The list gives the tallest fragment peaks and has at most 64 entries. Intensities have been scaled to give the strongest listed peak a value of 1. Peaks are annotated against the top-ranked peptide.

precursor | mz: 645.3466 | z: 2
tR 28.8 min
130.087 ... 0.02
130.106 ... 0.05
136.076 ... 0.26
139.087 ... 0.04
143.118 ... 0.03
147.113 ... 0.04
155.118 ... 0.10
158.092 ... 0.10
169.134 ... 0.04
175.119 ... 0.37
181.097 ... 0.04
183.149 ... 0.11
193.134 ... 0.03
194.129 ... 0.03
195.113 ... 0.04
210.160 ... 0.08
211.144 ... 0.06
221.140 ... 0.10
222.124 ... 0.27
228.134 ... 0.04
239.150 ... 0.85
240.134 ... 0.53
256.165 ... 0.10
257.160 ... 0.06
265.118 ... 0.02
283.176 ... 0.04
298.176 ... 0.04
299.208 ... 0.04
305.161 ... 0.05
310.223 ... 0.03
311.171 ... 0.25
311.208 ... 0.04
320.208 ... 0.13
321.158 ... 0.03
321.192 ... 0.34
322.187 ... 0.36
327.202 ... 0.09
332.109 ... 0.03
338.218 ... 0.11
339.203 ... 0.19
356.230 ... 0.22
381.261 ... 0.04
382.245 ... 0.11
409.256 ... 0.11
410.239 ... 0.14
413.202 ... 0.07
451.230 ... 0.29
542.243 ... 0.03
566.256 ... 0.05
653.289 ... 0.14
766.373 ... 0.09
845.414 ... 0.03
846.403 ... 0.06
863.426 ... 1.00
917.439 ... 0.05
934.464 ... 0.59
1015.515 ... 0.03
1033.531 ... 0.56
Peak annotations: y1 +R at 175.12, y2 +F at 322.19, y3 +E at 451.23, y4 +D at 566.26, y5 +S at 653.29, y6 +L at 766.37, y7 +P at 863.43, y8 +A at 934.46, y9 +V at 1033.53, b2 +QK at 257.16, b3 +V at 356.23, y1-NH3 at 158.09, y2-NH3 at 305.16, y7-H2O at 845.41, y7-NH3 at 846.40, y8-NH3 at 917.44, y9-H2O at 1015.52, b2-H2O at 239.15, b2-NH3 at 240.13, b3-H2O at 338.22, b3-NH3 at 339.20, b4-H2O at 409.26, b4-NH3 at 410.24, int PL-CO at 183.15, int PL at 211.14, int PLS at 298.18, int KVA at 299.21, int SDE at 332.11, int PLSD at 413.20, int PLSDE at 542.24
Top hit: QKVAPLSDEFR, 99%
Modifications: none | Monoisotopic mass: 1288.6776 Da | Mass error: +0.8 ppm | Bonds covered: 9 of 10 | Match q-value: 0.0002 | Protein match: Apolipoprotein A-I (APOA1, A0A3Q2KK07) | Organism: Equus caballus | Neutral mass: 1288.679 Da

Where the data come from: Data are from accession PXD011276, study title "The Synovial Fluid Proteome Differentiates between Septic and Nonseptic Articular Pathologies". Species of origin: Equus caballus. Synovial fluid treated with hyaluronidase, low-abundance proteins enriched with ProteoMiner beads, on-bead trypsin digestion with RapiGest; nano-LC C18 2 h gradient, Q Exactive HF positive DDA top12 HCD; Progenesis QI label-free quantification. Sample details: material: synovial fluid; health: healthy; collection: post mortem, abattoir; extract: ProteoMiner low-abundance protein enrichment, on-bead tryptic digest. The enzyme used for digestion was trypsin.